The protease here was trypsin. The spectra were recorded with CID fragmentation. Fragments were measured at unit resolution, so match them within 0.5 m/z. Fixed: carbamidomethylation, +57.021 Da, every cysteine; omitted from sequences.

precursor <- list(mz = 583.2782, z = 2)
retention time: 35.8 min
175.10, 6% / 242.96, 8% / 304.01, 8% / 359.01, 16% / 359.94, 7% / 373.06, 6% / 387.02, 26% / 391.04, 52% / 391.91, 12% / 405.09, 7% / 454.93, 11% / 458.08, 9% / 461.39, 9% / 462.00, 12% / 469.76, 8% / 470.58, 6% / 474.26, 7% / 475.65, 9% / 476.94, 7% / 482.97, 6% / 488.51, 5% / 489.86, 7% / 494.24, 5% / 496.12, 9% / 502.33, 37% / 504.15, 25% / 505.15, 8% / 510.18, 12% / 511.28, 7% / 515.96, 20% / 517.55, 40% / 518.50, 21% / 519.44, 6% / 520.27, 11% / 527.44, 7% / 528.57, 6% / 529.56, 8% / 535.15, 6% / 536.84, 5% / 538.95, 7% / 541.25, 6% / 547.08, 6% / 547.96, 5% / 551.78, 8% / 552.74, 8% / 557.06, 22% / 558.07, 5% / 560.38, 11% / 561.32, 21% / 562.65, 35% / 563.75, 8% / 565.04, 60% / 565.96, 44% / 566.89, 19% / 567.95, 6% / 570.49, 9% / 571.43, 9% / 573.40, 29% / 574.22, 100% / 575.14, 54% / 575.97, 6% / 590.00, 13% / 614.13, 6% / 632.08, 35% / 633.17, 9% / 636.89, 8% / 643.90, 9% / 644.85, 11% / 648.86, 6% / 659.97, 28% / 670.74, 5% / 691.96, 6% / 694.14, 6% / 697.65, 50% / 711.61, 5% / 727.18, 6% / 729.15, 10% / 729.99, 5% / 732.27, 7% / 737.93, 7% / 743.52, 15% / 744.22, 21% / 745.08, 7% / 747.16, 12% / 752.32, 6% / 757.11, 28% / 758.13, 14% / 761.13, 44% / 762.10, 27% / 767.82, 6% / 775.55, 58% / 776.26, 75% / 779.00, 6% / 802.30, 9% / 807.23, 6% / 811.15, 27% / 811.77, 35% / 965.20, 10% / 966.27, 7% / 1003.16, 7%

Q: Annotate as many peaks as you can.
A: 175.10 is y1, 304.01 is y2, 373.06 is y3-H2O, 387.02 is b4-H2O, 391.04 is y3, 391.91 is y3 iso1, 405.09 is b4, 504.15 is y4, 505.15 is y4 iso1, 515.96 is b5-H2O, 574.22 is precursor-H2O++, 614.13 is y5-H2O, 632.08 is y5, 633.17 is y5 iso1, 744.22 is y6-NH3, 745.08 is y6-NH3 iso1, 757.11 is b7-H2O, 758.13 is b7-H2O iso1, 761.13 is y6, 762.10 is y6 iso1, 965.20 is y8, 966.27 is y8 iso1

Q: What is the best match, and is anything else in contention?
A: EAGFEQLSER
How sure: 0.99
Runners-up: nothing close